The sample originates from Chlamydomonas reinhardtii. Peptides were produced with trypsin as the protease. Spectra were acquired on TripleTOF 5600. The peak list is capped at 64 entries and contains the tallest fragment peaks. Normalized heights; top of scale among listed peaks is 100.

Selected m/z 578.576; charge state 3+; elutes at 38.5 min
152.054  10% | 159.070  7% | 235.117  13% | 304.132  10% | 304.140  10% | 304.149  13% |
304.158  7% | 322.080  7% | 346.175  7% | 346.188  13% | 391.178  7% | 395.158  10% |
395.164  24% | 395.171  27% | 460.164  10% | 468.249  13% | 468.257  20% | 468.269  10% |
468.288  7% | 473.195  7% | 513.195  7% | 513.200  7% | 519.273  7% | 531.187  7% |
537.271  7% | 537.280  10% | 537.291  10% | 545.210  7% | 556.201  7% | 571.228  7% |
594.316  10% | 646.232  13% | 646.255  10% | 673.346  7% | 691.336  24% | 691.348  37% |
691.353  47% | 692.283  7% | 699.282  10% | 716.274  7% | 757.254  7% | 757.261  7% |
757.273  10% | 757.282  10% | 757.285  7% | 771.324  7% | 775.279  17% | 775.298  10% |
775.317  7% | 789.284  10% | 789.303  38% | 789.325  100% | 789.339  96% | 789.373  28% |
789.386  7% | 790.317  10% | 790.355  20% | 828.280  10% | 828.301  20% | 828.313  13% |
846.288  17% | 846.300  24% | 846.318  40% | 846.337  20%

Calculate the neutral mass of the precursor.
(m/z − 1.00728) × 3 = 1732.706 Da.

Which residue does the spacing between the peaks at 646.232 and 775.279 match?
That is a gap of 129.047, so it matches glutamate (E) (residue mass 129.043).

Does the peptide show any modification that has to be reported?
Yes; phosphorylation on S13.

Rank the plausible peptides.
1. TGADDADEAVPGS[+79.9663]PHSK (0.95)

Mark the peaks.
322.08: int. PGS[+79.9663] | 346.18: y7-H3PO4²⁺ | 395.17: y7²⁺ | 460.16: b5 | 468.26: y4 | 513.20: b6-H2O | 537.28: y5-H3PO4 | 646.23: b7 | 691.35: y7-H3PO4 | 692.28: y6 | 757.26: b8-H2O | 771.32: y7-H2O | 775.28: b8 | 789.33: y7 | 828.30: b9-H2O | 846.32: b9